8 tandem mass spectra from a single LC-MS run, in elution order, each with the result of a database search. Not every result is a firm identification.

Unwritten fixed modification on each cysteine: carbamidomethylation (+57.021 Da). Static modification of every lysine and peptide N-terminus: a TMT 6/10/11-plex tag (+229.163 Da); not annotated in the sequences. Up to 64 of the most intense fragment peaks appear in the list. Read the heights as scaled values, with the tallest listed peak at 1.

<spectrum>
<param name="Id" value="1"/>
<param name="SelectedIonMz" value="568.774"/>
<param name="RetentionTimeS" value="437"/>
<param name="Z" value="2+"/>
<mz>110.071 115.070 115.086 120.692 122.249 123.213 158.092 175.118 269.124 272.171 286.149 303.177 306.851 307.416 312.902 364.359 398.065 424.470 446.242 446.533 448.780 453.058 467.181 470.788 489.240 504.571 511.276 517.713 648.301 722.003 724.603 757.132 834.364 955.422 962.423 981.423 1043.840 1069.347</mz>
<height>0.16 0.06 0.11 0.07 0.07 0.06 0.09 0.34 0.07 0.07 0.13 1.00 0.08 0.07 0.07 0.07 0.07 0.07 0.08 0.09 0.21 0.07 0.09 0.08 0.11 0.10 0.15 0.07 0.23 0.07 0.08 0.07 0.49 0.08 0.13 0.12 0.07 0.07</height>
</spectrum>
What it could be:
- SESDADQR - low, 60%
- something unlisted - low, 40%
Peak identities:
  158.092 y1-NH3
  175.118 y1
  286.149 y2-NH3
  303.177 y2
  446.242 b2
  489.240 y4
  648.301 b4
  834.364 b6
  962.423 b7

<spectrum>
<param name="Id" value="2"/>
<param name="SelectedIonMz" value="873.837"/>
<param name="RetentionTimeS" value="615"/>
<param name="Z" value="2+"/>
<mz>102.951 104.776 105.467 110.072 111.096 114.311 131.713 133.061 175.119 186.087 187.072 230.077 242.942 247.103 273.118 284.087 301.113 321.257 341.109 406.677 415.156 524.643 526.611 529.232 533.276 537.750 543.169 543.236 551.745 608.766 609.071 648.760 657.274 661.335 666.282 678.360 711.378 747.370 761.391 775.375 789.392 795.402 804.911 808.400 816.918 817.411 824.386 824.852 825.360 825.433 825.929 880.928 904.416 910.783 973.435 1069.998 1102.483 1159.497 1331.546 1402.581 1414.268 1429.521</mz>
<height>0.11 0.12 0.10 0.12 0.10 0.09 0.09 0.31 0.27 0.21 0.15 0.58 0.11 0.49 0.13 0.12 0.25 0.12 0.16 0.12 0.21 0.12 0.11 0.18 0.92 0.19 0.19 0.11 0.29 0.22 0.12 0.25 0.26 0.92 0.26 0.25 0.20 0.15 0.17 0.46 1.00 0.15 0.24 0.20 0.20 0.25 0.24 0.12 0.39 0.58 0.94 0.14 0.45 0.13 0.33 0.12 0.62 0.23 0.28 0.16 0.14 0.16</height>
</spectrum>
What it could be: unidentified

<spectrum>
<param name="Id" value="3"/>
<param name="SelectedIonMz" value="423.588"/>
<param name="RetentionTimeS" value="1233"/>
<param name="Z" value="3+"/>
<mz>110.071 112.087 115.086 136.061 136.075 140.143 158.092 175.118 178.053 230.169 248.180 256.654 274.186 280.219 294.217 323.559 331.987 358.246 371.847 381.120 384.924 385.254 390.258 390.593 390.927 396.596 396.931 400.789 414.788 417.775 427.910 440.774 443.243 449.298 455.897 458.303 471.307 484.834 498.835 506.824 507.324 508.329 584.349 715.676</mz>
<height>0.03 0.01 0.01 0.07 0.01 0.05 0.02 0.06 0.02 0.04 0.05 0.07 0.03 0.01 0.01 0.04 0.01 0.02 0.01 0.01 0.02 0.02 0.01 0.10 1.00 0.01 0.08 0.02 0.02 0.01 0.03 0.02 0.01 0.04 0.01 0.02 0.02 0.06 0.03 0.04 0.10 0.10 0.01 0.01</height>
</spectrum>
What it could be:
- KAGIS[Phospho]VR - medium, 70%
- something unlisted - very low, 30%
Peak identities:
  112.087 R-NH3 immonium
  158.092 y1-NH3
  175.118 y1
  230.169 whole tag
  274.186 y2
  294.217 b1^2+
  358.246 b3^2+
  390.927 prec-H3PO4^3+
  414.788 b4^2+
  449.298 b5-H3PO4^2+
  498.835 b6-H3PO4^2+
  584.349 y6-H3PO4

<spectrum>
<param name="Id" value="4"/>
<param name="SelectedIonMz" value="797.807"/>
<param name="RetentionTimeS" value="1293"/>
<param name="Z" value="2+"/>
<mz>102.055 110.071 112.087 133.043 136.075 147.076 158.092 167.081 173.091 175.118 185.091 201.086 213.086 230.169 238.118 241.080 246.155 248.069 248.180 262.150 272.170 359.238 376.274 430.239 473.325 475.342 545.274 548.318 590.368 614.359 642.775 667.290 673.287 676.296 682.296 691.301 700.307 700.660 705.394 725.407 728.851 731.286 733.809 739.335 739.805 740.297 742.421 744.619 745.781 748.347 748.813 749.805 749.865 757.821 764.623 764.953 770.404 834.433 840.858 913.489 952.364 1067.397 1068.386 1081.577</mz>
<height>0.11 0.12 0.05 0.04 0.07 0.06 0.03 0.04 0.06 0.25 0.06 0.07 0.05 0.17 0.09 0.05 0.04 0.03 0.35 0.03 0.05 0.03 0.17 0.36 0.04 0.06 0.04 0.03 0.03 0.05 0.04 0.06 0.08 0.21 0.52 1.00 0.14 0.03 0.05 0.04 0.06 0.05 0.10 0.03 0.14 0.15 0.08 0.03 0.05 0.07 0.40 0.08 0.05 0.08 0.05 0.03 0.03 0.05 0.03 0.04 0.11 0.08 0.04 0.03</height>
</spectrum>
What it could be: no confident match

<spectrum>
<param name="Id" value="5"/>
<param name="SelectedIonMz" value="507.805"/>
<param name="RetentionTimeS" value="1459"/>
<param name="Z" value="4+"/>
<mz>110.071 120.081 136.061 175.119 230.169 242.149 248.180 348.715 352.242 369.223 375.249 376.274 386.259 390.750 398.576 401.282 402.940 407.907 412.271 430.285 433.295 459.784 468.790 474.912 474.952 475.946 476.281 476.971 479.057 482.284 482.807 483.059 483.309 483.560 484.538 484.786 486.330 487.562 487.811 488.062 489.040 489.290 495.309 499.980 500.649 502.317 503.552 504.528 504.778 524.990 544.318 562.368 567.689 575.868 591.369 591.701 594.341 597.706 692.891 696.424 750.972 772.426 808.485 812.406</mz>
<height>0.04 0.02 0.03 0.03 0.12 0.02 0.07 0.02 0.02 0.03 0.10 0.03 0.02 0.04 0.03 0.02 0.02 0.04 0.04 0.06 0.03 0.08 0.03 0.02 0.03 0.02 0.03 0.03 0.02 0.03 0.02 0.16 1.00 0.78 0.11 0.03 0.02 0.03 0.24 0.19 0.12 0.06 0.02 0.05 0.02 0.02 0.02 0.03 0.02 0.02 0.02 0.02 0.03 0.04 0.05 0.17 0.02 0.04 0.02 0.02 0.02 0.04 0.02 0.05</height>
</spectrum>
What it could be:
- SIPPRPKPPS[Phospho]GK - medium, 75%
- something unlisted - very low, 25%
Peak identities:
  230.169 whole tag
  348.715 y5-H3PO4^2+
  376.274 y1
  390.750 b5^2+
  412.271 b7^3+
  430.285 b2
  433.295 y2
  476.971 b9^3+
  483.309 prec-H3PO4^4+
  483.560 prec-H3PO4^4+ iso1
  502.317 y3-H3PO4
  575.868 y7-H3PO4^2+
  696.424 y5-H3PO4
  750.972 y10-H3PO4^2+

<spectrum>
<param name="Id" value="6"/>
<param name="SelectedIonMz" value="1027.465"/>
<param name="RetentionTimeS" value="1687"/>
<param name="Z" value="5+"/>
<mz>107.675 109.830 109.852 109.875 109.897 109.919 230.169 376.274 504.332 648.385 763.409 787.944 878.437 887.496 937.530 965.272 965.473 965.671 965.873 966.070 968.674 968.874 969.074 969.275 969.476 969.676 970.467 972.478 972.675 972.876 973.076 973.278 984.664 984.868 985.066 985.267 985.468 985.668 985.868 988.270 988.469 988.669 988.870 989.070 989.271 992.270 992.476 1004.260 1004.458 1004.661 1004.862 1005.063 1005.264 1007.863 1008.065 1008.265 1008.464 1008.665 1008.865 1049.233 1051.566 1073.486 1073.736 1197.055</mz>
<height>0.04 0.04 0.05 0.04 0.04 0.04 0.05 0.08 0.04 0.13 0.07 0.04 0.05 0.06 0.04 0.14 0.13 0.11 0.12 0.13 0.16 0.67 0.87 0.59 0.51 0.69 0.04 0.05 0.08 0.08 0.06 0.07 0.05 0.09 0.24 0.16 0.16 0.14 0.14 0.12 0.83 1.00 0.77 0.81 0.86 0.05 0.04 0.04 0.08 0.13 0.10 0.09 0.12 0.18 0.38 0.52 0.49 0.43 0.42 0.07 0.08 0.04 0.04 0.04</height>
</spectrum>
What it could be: not identified

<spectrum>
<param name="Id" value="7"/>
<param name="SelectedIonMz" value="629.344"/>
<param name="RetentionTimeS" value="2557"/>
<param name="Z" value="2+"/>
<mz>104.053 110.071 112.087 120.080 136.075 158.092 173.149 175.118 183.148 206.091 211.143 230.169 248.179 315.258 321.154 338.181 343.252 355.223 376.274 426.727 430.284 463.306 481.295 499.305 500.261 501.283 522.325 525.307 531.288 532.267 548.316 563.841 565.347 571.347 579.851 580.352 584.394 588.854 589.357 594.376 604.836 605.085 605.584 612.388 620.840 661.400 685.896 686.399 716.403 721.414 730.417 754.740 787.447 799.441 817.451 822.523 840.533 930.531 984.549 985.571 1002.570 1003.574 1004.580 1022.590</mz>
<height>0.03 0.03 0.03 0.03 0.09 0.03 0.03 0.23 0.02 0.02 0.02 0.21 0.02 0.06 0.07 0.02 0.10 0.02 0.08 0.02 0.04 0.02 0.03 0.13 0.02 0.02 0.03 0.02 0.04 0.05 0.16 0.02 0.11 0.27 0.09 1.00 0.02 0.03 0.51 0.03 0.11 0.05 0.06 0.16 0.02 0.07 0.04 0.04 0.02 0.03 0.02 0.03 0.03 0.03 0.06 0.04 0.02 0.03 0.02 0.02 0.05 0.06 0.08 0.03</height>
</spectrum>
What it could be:
- LSS[Phospho]IPLYR - fairly high, 95%
Calculated monoisotopic mass: 1256.6733 Da
Peak identities:
  112.087 R-NH3 immonium
  136.075 Y immonium
  158.092 y1-NH3
  175.118 y1
  183.148 internal IP-CO
  211.143 internal IP
  230.169 whole tag
  315.258 a1
  321.154 y2-NH3
  338.181 y2
  343.252 b1
  430.284 b2
  499.305 b3-H3PO4
  531.288 y4-NH3
  548.316 y4
  580.352 prec-H3PO4^2+
  612.388 b4-H3PO4
  661.400 y5
  730.417 y6-H3PO4
  817.451 y7-H3PO4
  822.523 b6-H3PO4

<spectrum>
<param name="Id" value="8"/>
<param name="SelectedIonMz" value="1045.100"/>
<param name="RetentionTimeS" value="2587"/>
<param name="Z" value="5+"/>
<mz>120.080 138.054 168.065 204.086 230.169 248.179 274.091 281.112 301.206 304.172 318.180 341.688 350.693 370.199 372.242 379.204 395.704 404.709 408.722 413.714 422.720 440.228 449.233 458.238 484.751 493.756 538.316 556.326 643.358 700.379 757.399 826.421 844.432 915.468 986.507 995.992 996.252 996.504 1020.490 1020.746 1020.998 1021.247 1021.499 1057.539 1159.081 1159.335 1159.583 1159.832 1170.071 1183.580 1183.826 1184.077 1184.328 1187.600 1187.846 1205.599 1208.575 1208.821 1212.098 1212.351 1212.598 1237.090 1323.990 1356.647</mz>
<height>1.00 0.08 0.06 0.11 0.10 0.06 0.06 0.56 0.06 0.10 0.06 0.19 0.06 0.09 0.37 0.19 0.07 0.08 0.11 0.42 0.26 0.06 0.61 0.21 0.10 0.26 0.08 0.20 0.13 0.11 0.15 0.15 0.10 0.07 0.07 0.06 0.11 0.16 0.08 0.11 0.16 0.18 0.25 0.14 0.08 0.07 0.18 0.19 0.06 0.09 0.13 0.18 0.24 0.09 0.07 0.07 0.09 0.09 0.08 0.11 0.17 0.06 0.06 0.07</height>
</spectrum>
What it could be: unknown

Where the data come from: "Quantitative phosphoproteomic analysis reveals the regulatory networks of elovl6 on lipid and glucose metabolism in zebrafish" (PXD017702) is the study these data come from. Sample source (organism): Danio rerio. The study asks how loss of the fatty acid elongase elovl6 rewires lipid and glucose metabolism in zebrafish liver. Livers of wild-type and elovl6 knockout fish (three fish pooled per sample, three samples per genotype) were analysed by transcriptomics, TMT proteomics and TMT phosphoproteomics. These runs are high-pH fractions of one TMT-labelled, phosphopeptide-enriched pool holding both genotypes. Liver lysis in 8 M urea, trypsin digestion, TMT labelling and pooling, high-pH reverse-phase fractionation into 6 fractions, IMAC phosphopeptide enrichment; nanoLC (EASY-nLC 1000) Q Exactive Plus DDA, HCD. Recorded for this sample: material: liver; extract: IMAC phosphopeptide enrichment; tmt mix: wild type and elovl6 knockout livers. The digest was prepared with trypsin. Instrument: Q Exactive Plus, HCD.